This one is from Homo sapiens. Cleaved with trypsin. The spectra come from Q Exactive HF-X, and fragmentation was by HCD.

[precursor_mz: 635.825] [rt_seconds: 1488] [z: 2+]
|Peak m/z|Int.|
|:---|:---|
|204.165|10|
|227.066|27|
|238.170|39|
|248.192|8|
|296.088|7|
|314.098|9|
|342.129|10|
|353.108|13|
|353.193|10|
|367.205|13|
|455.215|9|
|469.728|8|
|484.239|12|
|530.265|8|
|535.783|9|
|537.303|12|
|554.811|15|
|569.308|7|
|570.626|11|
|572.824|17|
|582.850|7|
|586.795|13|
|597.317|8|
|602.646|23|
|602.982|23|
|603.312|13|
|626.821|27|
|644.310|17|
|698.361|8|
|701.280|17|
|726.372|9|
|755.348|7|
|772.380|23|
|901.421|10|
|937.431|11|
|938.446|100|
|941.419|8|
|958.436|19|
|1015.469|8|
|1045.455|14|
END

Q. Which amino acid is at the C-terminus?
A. K = lysine.

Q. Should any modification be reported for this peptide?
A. Yes, list a SILAC label on K3 and a SILAC label on K11.

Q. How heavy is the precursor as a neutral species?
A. Multiplying (m/z − 1.00728) by 2 gives a neutral mass of 1269.635 Da.

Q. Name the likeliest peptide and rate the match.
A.
#1 EAK(+4.03)PDELMDSK(+4.03), secure, 99%

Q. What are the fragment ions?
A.
y_2 238.170
internal-PDE 342.129
y_3 353.193
internal-PDEL 455.215
y_8++ 469.728
y_4 484.239
y_9++ 535.783
y_5 597.317
p-H2O++ 626.821
internal-PDELMD 701.280
y_6 726.372
b_8-NH3 901.421
y_8 938.446
b_9-H2O 1015.469

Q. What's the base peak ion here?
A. Assignment for m/z 938.446: y_8, i.e. the last 8 residues (PDELMDSK), charge 1+.

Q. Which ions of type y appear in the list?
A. y2, y3, y4, y5, y6, y8 and y9.

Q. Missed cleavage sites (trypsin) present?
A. The peptide contains none.

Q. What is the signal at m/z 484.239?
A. m/z 484.239 is due to y_4, that is, the last 4 residues (MDSK), charge 1+.